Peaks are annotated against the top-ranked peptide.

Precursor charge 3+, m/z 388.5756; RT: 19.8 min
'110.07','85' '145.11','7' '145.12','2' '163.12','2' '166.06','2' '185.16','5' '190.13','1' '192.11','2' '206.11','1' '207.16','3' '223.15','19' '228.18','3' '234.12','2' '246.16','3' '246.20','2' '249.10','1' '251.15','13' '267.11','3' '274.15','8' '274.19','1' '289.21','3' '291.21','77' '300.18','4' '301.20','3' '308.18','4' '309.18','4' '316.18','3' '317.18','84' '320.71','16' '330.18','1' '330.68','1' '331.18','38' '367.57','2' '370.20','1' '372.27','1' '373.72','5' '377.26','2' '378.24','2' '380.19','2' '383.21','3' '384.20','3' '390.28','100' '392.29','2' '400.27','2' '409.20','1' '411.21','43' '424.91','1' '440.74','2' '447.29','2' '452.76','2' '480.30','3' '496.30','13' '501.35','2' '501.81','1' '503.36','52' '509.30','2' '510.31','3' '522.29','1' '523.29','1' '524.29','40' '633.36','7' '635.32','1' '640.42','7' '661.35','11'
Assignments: 291.21 (y1), 390.28 (y2), 503.36 (y3), 640.42 (y4), 320.71 (y4++), 377.26 (y5++), 274.15 (b1), 411.21 (b2), 206.11 (b2++), 524.29 (b3), 661.35 (b4), 331.18 (b4++), 274.19 (y1-NH3), 372.27 (y2-H2O), 246.16 (a1), 383.21 (a2), 496.30 (a3), 633.36 (a4), 223.15 (internal HL-CO), 251.15 (internal HL), 110.07 (imm(H)), 145.11 (whole tag)
Ranking:
#1 [+144.1021]-EHLHIVK[+144.1021], 98%
Error: -1.4 ppm | Matched intensity: 75% | Neutral mass: 1162.705 Da

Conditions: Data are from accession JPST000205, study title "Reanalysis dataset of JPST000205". Species: Homo sapiens. The sample: strain: HCT116; material: cells; health: colorectal cancer; itraq mix: metastatic clone (116, 117) vs non-metastatic parent clone (114, 115). Enzyme: trypsin. Measurements were performed with LTQ Orbitrap Velos as the instrument.